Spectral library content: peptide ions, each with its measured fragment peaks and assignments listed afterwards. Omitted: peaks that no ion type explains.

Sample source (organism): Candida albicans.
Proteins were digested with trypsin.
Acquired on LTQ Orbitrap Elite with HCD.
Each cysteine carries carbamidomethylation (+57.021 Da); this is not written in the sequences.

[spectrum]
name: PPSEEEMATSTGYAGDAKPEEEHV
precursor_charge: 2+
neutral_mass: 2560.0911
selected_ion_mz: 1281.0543
m/z=110.072, i=14, label=Imm-H; m/z=255.147, i=39, label=y2; m/z=282.148, i=9, label=b3; m/z=356.147, i=10, label=int. PEE; m/z=384.190, i=10, label=y3; m/z=411.190, i=15, label=b4; m/z=485.190, i=10, label=int. PEEE; m/z=540.234, i=23, label=b5; m/z=622.251, i=11, label=int. PEEEH; m/z=641.273, i=13, label=a6
m/z=669.274, i=22, label=b6; m/z=721.316, i=7, label=y6-H2O; m/z=739.330, i=100, label=y6; m/z=800.312, i=24, label=b7; m/z=867.421, i=11, label=y7; m/z=871.351, i=15, label=b8; m/z=938.459, i=51, label=y8; m/z=954.393, i=8, label=b9-H2O; m/z=972.398, i=13, label=b9; m/z=1110.500, i=15, label=y10
m/z=1181.549, i=9, label=y11; m/z=1222.509, i=12, label=b23 2+; m/z=1272.040, i=17, label=p-H2O 2+; m/z=1380.557, i=8, label=b13; m/z=1401.622, i=11, label=y13; m/z=1451.587, i=9, label=b14; m/z=1502.676, i=7, label=y14; m/z=1503.682, i=8, label=y14 M+1; m/z=1589.698, i=9, label=y15; m/z=1623.655, i=27, label=b16
m/z=1690.749, i=14, label=y16; m/z=1761.781, i=7, label=y17; m/z=1762.795, i=8, label=y17 M+1; m/z=1822.764, i=17, label=b18
Probability correct: 0.99

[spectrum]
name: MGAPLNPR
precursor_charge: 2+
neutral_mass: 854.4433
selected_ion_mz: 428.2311
m/z=104.054, i=74, label=Imm-M; m/z=112.088, i=7, label=Imm-R-NH3; m/z=158.093, i=15, label=y1-NH3; m/z=161.075, i=16, label=a2; m/z=175.120, i=55, label=y1; m/z=189.070, i=92, label=b2; m/z=226.120, i=11, label=int. GAP; m/z=255.146, i=17, label=y2-NH3; m/z=260.108, i=22, label=b3; m/z=272.173, i=21, label=y2
m/z=298.681, i=45, label=y5 2+; m/z=325.189, i=16, label=int. PLN; m/z=369.189, i=14, label=y3-NH3; m/z=386.217, i=30, label=y3; m/z=499.302, i=35, label=y4; m/z=596.355, i=100, label=y5; m/z=667.391, i=14, label=y6; m/z=724.414, i=77, label=y7
Probability correct: 0.99

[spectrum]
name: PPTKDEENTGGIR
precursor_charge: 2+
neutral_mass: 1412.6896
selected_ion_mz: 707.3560
m/z=102.056, i=7, label=Imm-E; m/z=167.119, i=8, label=a2; m/z=171.114, i=15, label=int. GI; m/z=175.120, i=33, label=y1; m/z=195.114, i=15, label=b2; m/z=199.109, i=16, label=int. PT; m/z=212.141, i=11, label=int. TK-H2O; m/z=230.151, i=28, label=int. TK; m/z=327.205, i=11, label=int. PTK; m/z=402.248, i=11, label=y4
m/z=442.236, i=8, label=int. PTKD; m/z=539.286, i=11, label=b5; m/z=559.777, i=36, label=y10 2+; m/z=610.301, i=24, label=y11 2+; m/z=617.341, i=18, label=y6; m/z=650.324, i=11, label=b6-H2O; m/z=658.828, i=100, label=y12 2+; m/z=698.355, i=9, label=p-H2O 2+; m/z=698.840, i=80, label=p-NH3 2+; m/z=746.381, i=20, label=y7
m/z=797.377, i=7, label=b7; m/z=875.426, i=36, label=y8; m/z=990.454, i=70, label=y9; m/z=1118.554, i=25, label=y10; m/z=1219.597, i=33, label=y11; m/z=1221.580, i=11, label=b12-H2O; m/z=1316.653, i=31, label=y12
Probability correct: 0.99